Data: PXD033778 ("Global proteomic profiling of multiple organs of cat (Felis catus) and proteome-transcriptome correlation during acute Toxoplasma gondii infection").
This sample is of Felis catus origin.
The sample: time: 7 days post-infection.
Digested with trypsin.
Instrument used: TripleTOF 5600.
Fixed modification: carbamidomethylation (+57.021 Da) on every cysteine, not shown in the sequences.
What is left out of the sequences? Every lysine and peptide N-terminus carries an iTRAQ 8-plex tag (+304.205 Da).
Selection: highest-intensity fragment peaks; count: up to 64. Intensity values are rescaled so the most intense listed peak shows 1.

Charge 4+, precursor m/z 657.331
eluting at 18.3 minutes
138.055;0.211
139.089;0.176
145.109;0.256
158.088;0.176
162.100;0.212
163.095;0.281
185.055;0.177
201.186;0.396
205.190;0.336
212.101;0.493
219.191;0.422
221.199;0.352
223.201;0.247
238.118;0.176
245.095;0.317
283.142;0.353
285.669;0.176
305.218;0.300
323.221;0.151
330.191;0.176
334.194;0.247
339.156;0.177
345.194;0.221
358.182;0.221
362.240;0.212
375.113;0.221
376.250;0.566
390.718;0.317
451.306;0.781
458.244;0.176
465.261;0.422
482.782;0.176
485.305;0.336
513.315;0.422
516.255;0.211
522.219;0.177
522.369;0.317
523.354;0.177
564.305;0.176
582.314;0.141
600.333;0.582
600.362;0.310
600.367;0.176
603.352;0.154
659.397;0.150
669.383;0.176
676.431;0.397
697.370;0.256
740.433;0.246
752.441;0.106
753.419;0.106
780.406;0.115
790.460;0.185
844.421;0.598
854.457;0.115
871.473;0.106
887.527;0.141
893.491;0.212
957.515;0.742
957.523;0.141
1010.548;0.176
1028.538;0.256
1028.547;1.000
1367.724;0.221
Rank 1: AHSPM[+15.9949]IAVGSDDSSPNAM[+15.9949]AK
Match confidence: very strong
Elemental formula: C95[13C]14H180N30[15N]2O38S2 | Bond coverage: 10 of 19 | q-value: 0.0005 | Source protein: SEH1 like nucleoporin (SEH1L, A0ABI7WBN0) | Observed mass: 2625.295 Da
Peak annotations: 375.113 internal GSDD, 376.250 b1, 485.305 a2, 513.315 b2, 564.305 b8++, 600.333 b3, 669.383 y3, 740.433 y4, 844.421 b5, 854.457 y5, 957.515 b6, 1010.548 b7-H2O, 1028.547 b7